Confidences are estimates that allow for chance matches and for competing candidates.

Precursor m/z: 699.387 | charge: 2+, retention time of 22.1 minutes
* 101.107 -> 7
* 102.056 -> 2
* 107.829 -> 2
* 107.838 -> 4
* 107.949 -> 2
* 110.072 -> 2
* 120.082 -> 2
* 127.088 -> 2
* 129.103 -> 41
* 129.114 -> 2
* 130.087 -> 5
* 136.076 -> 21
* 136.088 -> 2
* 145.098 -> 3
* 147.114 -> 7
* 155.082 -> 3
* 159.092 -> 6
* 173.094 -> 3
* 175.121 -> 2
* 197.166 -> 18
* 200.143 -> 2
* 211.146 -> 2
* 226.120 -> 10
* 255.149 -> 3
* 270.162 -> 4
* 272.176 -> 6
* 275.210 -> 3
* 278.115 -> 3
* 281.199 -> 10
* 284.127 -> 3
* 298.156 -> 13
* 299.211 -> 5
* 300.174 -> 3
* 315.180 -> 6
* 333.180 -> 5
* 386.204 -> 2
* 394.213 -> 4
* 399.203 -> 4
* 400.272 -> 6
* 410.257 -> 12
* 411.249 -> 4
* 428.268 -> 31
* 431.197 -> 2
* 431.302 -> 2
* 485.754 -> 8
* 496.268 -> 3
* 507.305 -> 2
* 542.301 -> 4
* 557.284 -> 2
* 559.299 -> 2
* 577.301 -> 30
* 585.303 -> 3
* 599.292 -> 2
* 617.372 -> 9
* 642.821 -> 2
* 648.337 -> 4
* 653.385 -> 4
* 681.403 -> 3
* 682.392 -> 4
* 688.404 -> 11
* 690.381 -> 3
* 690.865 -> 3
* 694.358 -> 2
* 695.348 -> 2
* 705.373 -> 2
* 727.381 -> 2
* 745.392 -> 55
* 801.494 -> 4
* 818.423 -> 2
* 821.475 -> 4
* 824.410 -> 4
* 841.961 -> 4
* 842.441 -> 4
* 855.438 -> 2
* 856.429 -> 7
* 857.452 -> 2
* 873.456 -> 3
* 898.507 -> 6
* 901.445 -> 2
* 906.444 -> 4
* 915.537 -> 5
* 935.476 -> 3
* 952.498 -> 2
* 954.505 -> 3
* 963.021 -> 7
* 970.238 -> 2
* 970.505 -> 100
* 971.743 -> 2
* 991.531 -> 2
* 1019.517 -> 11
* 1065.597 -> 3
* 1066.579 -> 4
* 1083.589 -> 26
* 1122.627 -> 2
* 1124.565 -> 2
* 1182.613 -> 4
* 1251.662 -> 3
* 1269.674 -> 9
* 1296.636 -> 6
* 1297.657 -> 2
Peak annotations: y1 (147.114); y3 (333.180); y5 (577.301); y6 (648.337); y7 (745.392); y8 (873.456); y9 (970.505); y9^2 (485.754); y10 (1083.589); y10^2 (542.301); y11 (1269.674); b2 (315.180); b3 (428.268); b5 (653.385); b7 (821.475); b9 (1065.597); b10 (1122.627); b11 (1251.662); y1-H2O (129.103); y1-NH3 (130.087); y5-H2O (559.299); y7-H2O (727.381); y8-H2O (855.438); y8-NH3 (856.429); y9-H2O (952.498); y10-NH3 (1066.579); b2-NH3 (298.156); b3-H2O (410.257); b3-NH3 (411.249); b4-H2O (507.305); a1 (101.107); a3 (400.272); precursor-H2O^2 (690.381); precursor-NH3^2 (690.865); internal LP (211.146); internal PQ (226.120); internal WL-CO (272.176); internal WL (300.174); internal PQPA (394.213); internal PFGE (431.197); immonium E (102.056); immonium F (120.082); immonium W (159.092)
Proposed sequence: KWLPQPAPFGEK [99%]
Elemental formula: C68H100N16O16
Intensity explained: 66%
Backbone bonds with an ion: 10 of 11
Source protein: CRISPR-associated protein, Cmr3 (DEACI_0432, A0A8S0Y4A1)
Precursor neutral mass: 1396.759 Da

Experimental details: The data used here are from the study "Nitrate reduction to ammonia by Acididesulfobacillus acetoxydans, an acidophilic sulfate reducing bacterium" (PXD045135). The sample was prepared from Acididesulfobacillus acetoxydans. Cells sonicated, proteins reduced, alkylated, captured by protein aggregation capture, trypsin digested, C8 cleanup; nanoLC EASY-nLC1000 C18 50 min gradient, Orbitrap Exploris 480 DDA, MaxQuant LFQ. The sample: strain: DSM 29876; material: cells; medium: anoxic basal medium with glycerol and yeast extract; time: mid-exponential phase; treatment: nitrate as electron acceptor (20 mM nitrate). Digestion of the proteins employed trypsin. Precursors were fragmented using HCD; instrument: Orbitrap Exploris 480.